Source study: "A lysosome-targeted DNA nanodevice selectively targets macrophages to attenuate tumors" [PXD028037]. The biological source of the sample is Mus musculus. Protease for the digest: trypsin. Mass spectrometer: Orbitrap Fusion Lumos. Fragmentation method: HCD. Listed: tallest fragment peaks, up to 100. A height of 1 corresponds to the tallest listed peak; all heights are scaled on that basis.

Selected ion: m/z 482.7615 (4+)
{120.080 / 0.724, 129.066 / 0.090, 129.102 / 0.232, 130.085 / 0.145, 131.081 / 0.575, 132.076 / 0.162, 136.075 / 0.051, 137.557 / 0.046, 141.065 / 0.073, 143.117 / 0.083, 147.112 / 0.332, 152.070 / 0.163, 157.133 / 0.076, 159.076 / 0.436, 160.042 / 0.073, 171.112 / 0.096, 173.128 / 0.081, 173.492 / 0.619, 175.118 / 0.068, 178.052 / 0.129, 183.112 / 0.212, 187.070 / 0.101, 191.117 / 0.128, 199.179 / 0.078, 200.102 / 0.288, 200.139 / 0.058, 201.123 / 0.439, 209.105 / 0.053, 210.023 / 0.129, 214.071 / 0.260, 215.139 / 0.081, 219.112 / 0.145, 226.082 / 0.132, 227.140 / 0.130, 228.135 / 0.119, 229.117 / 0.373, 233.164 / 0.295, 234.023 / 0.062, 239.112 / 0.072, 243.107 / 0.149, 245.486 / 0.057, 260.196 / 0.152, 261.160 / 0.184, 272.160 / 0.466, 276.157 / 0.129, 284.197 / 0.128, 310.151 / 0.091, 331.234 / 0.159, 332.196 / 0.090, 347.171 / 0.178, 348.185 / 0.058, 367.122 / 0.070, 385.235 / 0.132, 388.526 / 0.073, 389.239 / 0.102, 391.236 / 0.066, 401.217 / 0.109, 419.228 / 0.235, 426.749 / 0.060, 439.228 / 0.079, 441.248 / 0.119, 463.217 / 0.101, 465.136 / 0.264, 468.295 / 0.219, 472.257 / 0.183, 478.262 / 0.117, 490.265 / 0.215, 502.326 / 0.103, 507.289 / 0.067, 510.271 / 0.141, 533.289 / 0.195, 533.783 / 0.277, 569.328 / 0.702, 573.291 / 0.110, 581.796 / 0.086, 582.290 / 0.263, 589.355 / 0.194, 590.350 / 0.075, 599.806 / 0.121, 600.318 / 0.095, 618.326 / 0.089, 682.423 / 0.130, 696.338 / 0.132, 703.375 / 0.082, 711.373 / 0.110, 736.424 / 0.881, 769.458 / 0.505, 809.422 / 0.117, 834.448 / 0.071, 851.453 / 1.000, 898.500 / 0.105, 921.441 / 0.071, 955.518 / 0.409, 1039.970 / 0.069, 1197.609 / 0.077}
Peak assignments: Imm-F at 120.08, y1-H2O at 129.10, y1-NH3 at 130.09, a2 at 131.08, b2-H2O at 141.07, y1 at 147.11, b2 at 159.08, y2 at 260.20, b3 at 272.16, THA internal at 310.15, y3 at 331.23, ALF internal at 332.20, FAQ internal at 347.17, y7++ at 385.24, a4 at 391.24, b4-H2O at 401.22, b4 at 419.23, SITH internal at 439.23, y4 at 468.30, b5-H2O at 472.26, y9++ at 478.26, b5 at 490.27, y10-H2O++ at 533.29, y10-NH3++ at 533.78, b6-H2O at 600.32, b6 at 618.33, y6 at 682.42, y13-NH3++ at 711.37, y7 at 769.46, y8 at 898.50, y9 at 955.52, y11 at 1197.61
Potential peptides:
1. SALFAQINQGESITHALK - 99%
Modified residues: none | Theoretical neutral mass: 1927.0163 Da | Mass error: +0.3 ppm | Backbone bonds with an ion: 14 of 17 | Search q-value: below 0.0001 | Protein: Adenylyl cyclase-associated protein 1 (Cap1, P40124) | Organism: Mus musculus | Precursor neutral mass: 1927.017 Da | Residues whose order the peaks leave open: S1-A2, N8-Q9, I13-T14